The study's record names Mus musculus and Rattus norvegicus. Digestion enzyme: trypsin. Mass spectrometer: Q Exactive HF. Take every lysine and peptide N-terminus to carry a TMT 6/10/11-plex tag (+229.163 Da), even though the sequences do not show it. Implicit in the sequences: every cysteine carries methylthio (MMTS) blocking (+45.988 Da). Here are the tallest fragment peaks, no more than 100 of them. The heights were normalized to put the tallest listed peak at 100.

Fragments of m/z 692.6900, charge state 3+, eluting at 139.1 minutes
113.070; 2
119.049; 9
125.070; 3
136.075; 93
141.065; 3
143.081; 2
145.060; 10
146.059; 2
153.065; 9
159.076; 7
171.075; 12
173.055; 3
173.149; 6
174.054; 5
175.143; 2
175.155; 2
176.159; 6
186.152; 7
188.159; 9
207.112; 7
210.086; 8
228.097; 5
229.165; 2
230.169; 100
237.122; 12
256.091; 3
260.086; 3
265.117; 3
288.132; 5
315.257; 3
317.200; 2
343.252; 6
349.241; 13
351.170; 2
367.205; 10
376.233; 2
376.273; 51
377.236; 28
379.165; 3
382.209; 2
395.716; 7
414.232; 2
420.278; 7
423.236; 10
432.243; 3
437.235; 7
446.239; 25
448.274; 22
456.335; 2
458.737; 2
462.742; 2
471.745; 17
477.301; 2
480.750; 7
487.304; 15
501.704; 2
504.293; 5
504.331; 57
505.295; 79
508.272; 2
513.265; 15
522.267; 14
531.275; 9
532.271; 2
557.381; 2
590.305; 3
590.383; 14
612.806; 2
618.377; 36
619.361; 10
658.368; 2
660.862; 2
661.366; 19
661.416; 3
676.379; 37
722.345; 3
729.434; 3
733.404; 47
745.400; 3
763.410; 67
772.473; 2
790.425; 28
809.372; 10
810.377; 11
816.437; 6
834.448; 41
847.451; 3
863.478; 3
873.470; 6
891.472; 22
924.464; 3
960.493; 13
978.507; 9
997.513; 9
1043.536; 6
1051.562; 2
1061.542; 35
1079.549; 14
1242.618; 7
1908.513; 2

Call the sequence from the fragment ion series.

Precursor neutral mass is 2075.048 Da (m/z 692.6900, charge state 3+).

The y series is read from the C-terminus and starts from water plus a proton (19.018):
y1 376.273: +357.255 = K(+229.16)
y2 504.331: +128.058 = Q
y3 619.361: +115.030 = D
y4 676.379: +57.018 = G
y5 763.410: +87.031 = S
y6 834.448: +71.038 = A
y7 997.513: +163.065 = Y
From the last y ion to the whole peptide (MH+): 1078.54 = a stretch that the mass alone does not identify

Here is the b series, read from the N-terminus and starting from a proton (1.007):
b1 377.236: +376.229 = F with the terminal +229.16
b2 448.274: +71.038 = A
b3 505.295: +57.021 = G
b4 618.377: +113.082 = L/I
b5 733.404: +115.027 = D
b6 790.425: +57.021 = G
b7 891.472: +101.047 = T
b8 978.507: +87.035 = S
b9 1079.549: +101.042 = T
b10 1242.618: +163.069 = Y

The match is the peptide FAGIDGTSTYASGDQK. Its calculated mass is 2075.058 Da. Note that the steps do not separate L from I.

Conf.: 0.99
Matched peaks: 136.075 [imm Y], 141.065 [GT-H2O internal], 145.060 [SG internal], 159.076 [GT internal], 173.055 [DG internal], 230.169 [intact tag], 237.122 [TY-CO internal], 260.086 [SGD internal], 265.117 [TY internal], 349.241 [a1], 376.273 [y1], 377.236 [b1], 382.209 [y5(2+)], 420.278 [a2], 448.274 [b2], 477.301 [a3], 487.304 [y2-NH3], 504.331 [y2], 505.295 [b3], 590.383 [a4], 618.377 [b4], 619.361 [y3], 658.368 [y4-H2O], 676.379 [y4], 733.404 [b5], 745.400 [y5-H2O], 763.410 [y5], 790.425 [b6], 816.437 [y6-H2O], 834.448 [y6], 863.478 [a7], 873.470 [b7-H2O], 891.472 [b7], 960.493 [b8-H2O], 978.507 [b8], 997.513 [y7], 1051.562 [a9], 1061.542 [b9-H2O], 1079.549 [b9], 1242.618 [b10]